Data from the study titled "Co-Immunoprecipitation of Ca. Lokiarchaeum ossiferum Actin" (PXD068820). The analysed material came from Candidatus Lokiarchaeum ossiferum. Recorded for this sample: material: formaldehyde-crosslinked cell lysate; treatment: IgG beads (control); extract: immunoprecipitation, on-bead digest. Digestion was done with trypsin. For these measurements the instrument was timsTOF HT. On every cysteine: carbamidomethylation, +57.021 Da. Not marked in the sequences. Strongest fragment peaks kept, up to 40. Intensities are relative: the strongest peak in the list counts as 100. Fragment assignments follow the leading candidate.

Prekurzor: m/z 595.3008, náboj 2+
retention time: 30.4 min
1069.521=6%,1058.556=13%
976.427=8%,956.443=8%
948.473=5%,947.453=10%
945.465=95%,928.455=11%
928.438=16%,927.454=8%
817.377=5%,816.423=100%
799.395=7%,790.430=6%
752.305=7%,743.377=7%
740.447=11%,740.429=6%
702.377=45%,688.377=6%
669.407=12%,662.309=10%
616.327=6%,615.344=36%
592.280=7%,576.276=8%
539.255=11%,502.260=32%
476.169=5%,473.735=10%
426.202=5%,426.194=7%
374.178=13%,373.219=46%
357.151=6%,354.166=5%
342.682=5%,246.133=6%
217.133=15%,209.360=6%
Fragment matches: a2 (217.133); y6-H2O^2 (342.682); y3 (373.219); b3 (374.178); y4 (502.260); y5 (615.344); y6 (702.377); y7-NH3 (799.395); y7 (816.423); b7 (817.377); y8-H2O (927.454); y8-NH3 (928.438); y8 (945.465); y9 (1058.556)
Peptide candidates:
* MLENSLEPTR (0.99)
Calculated monoisotopic mass: 1188.5809 Da | Precursor error: +5.2 ppm | Share of listed intensity explained: 69% | Taxon: Candidatus Lokiarchaeum | Residues the ladder does not order: P8-R10